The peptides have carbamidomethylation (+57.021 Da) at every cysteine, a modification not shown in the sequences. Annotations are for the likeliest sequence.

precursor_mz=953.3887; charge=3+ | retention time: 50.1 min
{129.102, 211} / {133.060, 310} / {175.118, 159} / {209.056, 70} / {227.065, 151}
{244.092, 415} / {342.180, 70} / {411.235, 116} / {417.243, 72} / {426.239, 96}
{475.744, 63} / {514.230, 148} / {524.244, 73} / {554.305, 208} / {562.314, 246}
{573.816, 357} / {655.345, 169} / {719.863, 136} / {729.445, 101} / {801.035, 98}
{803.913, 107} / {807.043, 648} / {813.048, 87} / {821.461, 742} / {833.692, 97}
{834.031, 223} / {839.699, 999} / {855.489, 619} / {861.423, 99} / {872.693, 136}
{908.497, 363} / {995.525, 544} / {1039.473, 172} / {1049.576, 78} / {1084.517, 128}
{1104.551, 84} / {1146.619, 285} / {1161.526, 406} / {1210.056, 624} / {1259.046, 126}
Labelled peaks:
175.118 y1
417.243 y3
554.305 y4
821.461 y7
411.235 y7++
908.497 y8
995.525 y9
562.314 y10++
655.345 y12++
719.863 y13++
244.092 b2
803.913 y15-H3PO4++
861.423 y16-H3PO4++
1259.046 y23-H3PO4++
227.065 b2-NH3
342.180 PPF internal
514.230 PPFGD internal
Proposed peptide: DQPPFGDS(ph)DDS(ph)VEADKSSPGIHLER [0.99]
Theoretical neutral mass: 2857.1481 Da; Bond coverage: 10 of 24; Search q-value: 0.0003; Protein: Mediator of DNA damage checkpoint protein 1 (MDC1, Q14676); Protein's organism: Homo sapiens; Measured neutral mass: 2857.144 Da; Residues whose order the peaks leave open: D1-Q2, P3-V12, A14-D15, P19-I21, L23-E24

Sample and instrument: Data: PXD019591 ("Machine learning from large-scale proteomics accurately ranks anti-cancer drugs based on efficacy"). Biological source: Homo sapiens. The sample: material: cancer cell line. enzyme=trypsin. The instrument was Q Exactive Plus.